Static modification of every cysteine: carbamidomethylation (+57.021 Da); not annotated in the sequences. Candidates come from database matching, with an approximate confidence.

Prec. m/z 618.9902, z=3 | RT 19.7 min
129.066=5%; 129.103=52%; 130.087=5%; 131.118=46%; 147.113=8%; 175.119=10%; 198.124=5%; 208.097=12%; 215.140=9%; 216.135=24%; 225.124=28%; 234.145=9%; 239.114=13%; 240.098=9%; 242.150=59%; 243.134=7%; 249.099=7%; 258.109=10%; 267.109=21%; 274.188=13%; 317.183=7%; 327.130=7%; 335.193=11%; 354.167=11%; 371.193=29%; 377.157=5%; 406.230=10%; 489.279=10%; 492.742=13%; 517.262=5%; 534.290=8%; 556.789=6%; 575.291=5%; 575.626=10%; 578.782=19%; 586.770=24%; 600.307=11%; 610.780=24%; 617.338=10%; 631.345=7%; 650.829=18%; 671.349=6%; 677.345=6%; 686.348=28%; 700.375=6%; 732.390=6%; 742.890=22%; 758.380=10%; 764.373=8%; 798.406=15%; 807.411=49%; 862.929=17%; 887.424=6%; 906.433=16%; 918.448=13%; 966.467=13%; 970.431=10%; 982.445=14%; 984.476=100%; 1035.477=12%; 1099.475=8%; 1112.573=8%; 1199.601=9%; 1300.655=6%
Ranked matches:
* LQELATSKPESHQATSK - very high, 99%
Chemical formula: C78H131N23O29 | Precursor mass error: +0.3 ppm | Protein's organism: Sparus aurata | Order not shown by the fragments: L1-Q2
Peak labels: 984.476 y9, 242.150 b2, 129.103 y1-H2O, 807.411 y15²⁺, 371.193 b3, 225.124 b2-NH3, 686.348 y13²⁺, 216.135 y2-H2O, 742.890 y14²⁺, 650.829 y12²⁺, 862.929 y16-NH3²⁺, 798.406 y15-H2O²⁺, 966.467 y9-H2O, 492.742 y9²⁺, 354.167 b3-NH3, 600.307 y11²⁺, 335.193 y3, 758.380 y7, 406.230 y4, 258.109 internal QE, 215.140 internal EL-CO, 240.098 internal QE-H2O, 1199.601 y11, 234.145 y2, 1112.573 y10, 147.113 y1, 534.290 y5, 243.134 internal EL, 317.183 y3-H2O, 677.345 y13-H2O²⁺, 556.789 y10²⁺, 1300.655 y12, 887.424 y8, 671.349 y6, 130.087 y1-NH3, 517.262 y5-NH3
Probably mixed in: QQSMM(+15.99)QSQVR (2+), giving 175.119 y1, 274.188 y2, 489.279 y4, 617.338 y5, 764.373 y6, 982.445 y8

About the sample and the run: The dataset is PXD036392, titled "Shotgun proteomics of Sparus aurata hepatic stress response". The sample analysed here came from Sparus aurata. The sample: material: liver; trial: overcrowding; time: 54 days. Proteolysis was carried out with trypsin. Instrument = Q Exactive.